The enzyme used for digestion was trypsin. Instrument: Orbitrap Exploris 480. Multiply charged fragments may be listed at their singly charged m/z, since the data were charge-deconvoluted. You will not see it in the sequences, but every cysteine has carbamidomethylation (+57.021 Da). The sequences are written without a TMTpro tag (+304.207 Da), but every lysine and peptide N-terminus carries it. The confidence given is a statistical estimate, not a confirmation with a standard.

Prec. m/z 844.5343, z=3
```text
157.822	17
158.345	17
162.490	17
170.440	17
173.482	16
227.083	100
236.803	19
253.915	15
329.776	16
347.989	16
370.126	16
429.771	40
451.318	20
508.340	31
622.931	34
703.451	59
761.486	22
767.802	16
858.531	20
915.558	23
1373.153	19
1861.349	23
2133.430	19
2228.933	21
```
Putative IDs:
1. LKAPILCLVGPPGVGK (confidence 90%)
Bond coverage: 6 of 15
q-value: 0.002
Precursor neutral mass: 2530.581 Da
Fragment assignments: 451.318 y1 | 508.340 y2 | 761.486 y5 | 858.531 y6 | 429.771 y6++ | 915.558 y7 | 622.931 b6++